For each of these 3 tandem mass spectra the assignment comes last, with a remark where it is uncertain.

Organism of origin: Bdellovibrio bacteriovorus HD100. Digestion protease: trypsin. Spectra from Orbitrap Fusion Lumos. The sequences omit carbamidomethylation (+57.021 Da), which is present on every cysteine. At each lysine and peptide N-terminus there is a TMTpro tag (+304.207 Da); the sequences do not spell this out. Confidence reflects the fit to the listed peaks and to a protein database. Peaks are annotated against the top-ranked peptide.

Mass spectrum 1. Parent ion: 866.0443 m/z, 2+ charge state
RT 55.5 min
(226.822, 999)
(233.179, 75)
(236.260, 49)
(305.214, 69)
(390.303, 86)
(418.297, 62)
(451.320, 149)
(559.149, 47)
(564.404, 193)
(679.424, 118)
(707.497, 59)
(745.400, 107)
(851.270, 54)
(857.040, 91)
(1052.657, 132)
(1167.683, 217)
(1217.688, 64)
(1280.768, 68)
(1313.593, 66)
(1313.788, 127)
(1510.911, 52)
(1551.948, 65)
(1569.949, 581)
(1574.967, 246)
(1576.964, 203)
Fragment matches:
305.214,intact tag
390.303,a1
418.297,b1
451.320,y1
564.404,y2
679.424,y3
857.040,precursor-H2O++
1052.657,b4
1167.683,b5
1280.768,b6
1313.788,y6
Proposed sequence: ISKDDLK (prob. 0.45); LSKDDLK (prob. 0.45)
Leucine and isoleucine cannot be told apart here.

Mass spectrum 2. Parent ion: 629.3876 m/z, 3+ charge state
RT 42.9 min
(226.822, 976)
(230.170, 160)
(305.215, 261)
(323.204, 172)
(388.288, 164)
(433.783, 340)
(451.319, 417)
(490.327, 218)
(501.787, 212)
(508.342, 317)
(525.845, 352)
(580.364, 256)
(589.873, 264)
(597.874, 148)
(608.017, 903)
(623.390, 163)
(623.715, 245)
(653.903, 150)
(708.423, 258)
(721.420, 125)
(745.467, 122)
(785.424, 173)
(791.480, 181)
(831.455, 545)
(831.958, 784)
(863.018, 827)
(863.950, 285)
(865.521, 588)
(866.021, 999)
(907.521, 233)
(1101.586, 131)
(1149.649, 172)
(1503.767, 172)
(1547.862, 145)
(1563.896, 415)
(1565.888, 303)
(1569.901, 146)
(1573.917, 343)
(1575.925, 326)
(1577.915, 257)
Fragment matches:
305.215,intact tag
433.783,b2++
451.319,y1
490.327,b3++
525.845,b4++
580.364,y2
589.873,b5++
623.390,precursor-H2O+++
623.715,precursor-NH3+++
653.903,b6++
708.423,y3
907.521,y5
1149.649,y7
Proposed sequence: KEIAQQEK (prob. 0.99)
Precursor mass error: -2.4 ppm; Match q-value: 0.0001; Protein: Uncharacterized protein (Bd2030, Q6MLI0)

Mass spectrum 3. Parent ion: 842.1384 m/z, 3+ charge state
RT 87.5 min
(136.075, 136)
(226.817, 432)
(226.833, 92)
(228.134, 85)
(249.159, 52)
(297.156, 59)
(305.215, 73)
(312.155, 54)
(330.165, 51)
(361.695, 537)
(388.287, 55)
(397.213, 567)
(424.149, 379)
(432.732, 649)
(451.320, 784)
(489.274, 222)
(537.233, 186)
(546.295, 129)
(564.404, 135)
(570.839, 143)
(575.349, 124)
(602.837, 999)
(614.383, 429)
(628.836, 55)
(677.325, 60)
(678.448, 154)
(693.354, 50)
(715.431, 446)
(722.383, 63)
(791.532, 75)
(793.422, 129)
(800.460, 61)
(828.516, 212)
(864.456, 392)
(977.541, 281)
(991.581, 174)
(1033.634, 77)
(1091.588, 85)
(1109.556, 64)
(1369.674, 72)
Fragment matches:
136.075,Imm-Y
305.215,intact tag
312.155,int LSE-H2O
330.165,int LSE
451.320,y1
575.349,b3
614.383,y2
715.431,y3
722.383,b4
793.422,b5
800.460,b6-CH4SO
828.516,y4
864.456,b6
977.541,b7
991.581,y5
1091.588,b8
Proposed sequence: AAQM[Oxidation]AALNLSEIYLTYK (prob. 0.99)
Precursor mass error: +1.2 ppm; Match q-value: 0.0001; Protein: Uncharacterized protein (Bd2030, Q6MLI0)